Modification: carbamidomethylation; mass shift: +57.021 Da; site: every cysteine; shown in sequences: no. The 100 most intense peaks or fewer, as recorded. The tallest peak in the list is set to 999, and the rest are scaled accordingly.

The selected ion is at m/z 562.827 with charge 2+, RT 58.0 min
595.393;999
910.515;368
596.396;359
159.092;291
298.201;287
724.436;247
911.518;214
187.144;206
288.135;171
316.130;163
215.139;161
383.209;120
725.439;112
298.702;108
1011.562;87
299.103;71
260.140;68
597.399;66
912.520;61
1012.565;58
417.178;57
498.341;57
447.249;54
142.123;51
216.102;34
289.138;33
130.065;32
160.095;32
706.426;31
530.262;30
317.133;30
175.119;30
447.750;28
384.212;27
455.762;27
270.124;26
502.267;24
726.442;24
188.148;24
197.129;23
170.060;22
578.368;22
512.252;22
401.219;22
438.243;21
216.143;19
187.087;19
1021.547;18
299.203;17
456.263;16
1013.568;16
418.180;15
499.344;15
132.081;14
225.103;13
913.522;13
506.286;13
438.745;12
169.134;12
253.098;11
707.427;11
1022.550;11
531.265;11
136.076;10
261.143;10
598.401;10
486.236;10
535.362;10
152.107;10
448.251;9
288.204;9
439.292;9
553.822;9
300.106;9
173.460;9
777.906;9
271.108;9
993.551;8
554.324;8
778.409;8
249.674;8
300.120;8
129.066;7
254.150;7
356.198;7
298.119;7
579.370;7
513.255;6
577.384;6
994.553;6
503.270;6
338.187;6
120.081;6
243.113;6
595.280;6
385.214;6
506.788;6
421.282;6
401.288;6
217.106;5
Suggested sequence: ITWEPPILR
Reliability: 99%
Not ruled out: none close
Chemical formula: C54H85N13O13
Matched intensity: 91%
Bond coverage: 8 of 8
Observed mass: 1123.639 Da
Identified fragments: immonium W = 159.092; immonium W M+1 = 160.095; y1 = 175.119; a2 = 187.144; a2 M+1 = 188.148; b2-H2O = 197.129; b2 = 215.139; b2 M+1 = 216.143; y4++ = 249.674; int. TW-CO = 260.140; int. TW-CO M+1 = 261.143; int. TW-H2O = 270.124; int. TW = 288.135; y2 = 288.204; int. TW M+1 = 289.138; int. WE-H2O = 298.119; y5++ = 298.201; y5++ M+1 = 298.702; y5++ M+2 = 299.203; int. WE = 316.130; int. WE M+1 = 317.133; b3-H2O = 383.209; b3-H2O M+1 = 384.212; b3-H2O M+2 = 385.214; b3 = 401.219; y3 = 401.288; int. TWE = 417.178; int. TWE M+1 = 418.180; int. PPIL = 421.282; y7-NH3++ = 447.249; y7-NH3++ M+1 = 447.750; y7-NH3++ M+2 = 448.251; y7++ = 455.762; y7++ M+1 = 456.263; y4 = 498.341; y4 M+1 = 499.344; a4 = 502.267; a4 M+1 = 503.270; y8++ = 506.286; y8++ M+1 = 506.788; b4-H2O = 512.252; b4-H2O M+1 = 513.255; b4 = 530.262; b4 M+1 = 531.265; precursor-H2O++ = 553.822; precursor-H2O++ M+1 = 554.324; y5-NH3 = 578.368; y5-NH3 M+1 = 579.370; y5 = 595.393; y5 M+1 = 596.396; y5 M+2 = 597.399; y5 M+3 = 598.401; y6-H2O = 706.426; y6-H2O M+1 = 707.427; y6 = 724.436; y6 M+1 = 725.439; y6 M+2 = 726.442; y7 = 910.515; y7 M+1 = 911.518; y7 M+2 = 912.520; y7 M+3 = 913.522; y8-H2O = 993.551; y8-H2O M+1 = 994.553; y8 = 1011.562; y8 M+1 = 1012.565; y8 M+2 = 1013.568

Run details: Peptides were generated by digestion with trypsin. Data were collected with HCD fragmentation on Orbitrap Fusion.